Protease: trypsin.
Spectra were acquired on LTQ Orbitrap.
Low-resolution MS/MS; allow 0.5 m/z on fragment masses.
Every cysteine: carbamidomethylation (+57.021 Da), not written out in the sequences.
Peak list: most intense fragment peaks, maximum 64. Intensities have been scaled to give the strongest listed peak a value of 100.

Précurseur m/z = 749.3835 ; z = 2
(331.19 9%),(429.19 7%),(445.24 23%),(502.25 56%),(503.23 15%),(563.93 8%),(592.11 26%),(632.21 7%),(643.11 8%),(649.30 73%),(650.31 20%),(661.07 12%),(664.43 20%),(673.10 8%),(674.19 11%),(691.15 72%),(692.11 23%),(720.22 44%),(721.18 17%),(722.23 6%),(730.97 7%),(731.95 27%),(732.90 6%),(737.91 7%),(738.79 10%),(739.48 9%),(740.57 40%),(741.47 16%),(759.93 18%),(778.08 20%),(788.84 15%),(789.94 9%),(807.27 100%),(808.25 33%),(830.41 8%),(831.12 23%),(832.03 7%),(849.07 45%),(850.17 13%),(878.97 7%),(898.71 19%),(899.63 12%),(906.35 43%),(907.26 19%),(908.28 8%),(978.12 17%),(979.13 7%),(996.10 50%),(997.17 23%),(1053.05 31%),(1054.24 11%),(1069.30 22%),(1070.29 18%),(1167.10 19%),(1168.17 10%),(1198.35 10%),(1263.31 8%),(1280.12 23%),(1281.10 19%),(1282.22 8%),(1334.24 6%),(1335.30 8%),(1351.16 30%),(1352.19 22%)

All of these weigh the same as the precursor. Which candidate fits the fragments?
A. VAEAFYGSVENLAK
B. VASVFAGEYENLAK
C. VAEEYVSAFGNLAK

Option: C; peptide: VAEEYVSAFGNLAK.

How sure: near certain, 99%
Peak labels: 331.19 [y3], 445.24 [y4], 502.25 [y5], 649.30 [y6], 720.22 [y7], 807.27 [y8], 906.35 [y9], 1069.30 [y10], 1198.35 [y11], 664.43 [y12++], 429.19 [b4], 592.11 [b5], 691.15 [b6], 778.08 [b7], 849.07 [b8], 996.10 [b9], 632.21 [y6-NH3], 673.10 [b6-H2O], 831.12 [b8-H2O], 1263.31 [b12-NH3], 740.57 [prec-H2O++], 503.23 [y5 isotope], 650.31 [y6 isotope], 692.11 [b6 isotope], 721.18 [y7 isotope], 808.25 [y8 isotope], 832.03 [b8-H2O isotope], 850.17 [b8 isotope], 907.26 [y9 isotope], 997.17 [b9 isotope], 1070.29 [y10 isotope]